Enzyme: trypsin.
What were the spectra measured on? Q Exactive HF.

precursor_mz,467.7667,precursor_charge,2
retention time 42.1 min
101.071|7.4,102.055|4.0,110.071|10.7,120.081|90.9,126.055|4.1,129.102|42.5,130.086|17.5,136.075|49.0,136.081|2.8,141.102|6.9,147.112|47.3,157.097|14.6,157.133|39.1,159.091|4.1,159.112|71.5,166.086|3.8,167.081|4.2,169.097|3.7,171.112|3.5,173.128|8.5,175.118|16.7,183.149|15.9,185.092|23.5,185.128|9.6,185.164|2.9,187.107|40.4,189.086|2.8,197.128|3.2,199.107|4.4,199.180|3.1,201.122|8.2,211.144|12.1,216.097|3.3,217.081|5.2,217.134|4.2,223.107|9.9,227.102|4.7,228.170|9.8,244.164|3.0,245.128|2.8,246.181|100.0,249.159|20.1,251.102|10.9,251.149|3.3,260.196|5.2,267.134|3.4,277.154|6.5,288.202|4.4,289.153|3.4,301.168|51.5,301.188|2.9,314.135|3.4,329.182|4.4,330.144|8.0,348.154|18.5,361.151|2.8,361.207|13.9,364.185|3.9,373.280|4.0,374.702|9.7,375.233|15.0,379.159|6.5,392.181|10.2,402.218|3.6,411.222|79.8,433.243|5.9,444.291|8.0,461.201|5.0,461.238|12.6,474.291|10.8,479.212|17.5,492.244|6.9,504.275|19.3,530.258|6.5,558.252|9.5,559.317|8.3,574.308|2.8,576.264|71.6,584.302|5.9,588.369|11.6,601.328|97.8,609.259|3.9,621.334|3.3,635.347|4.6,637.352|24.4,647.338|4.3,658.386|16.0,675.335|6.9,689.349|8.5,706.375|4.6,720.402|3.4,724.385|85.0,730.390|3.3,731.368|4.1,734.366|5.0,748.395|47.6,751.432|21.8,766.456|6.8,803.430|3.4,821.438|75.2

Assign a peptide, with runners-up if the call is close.
* IPSYLDVK | very strong

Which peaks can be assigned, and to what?
129.102 -> y1-H2O, 130.086 -> y1-NH3, 136.075 -> imm(Y), 147.112 -> y1, 183.149 -> a2, 211.144 -> b2, 228.170 -> y2-H2O, 246.181 -> y2, 330.144 -> int PSY-H2O, 348.154 -> int PSY, 361.207 -> y3, 364.185 -> int SYL, 392.181 -> int YLD, 402.218 -> y7-H2O^2, 411.222 -> y7^2, 433.243 -> a4, 461.238 -> b4, 474.291 -> y4, 479.212 -> int SYLD, 576.264 -> int PSYLD, 637.352 -> y5, 675.335 -> int PSYLDV, 689.349 -> b6, 706.375 -> y6-H2O, 724.385 -> y6, 803.430 -> y7-H2O, 821.438 -> y7
Further peaks fit a co-eluting peptide: SVFPESLR/2 at m/z 467.75, with 175.118 -> y1, 187.107 -> b2, 288.202 -> y2, 375.233 -> y3, 504.275 -> y4, 601.328 -> y5, 748.395 -> y6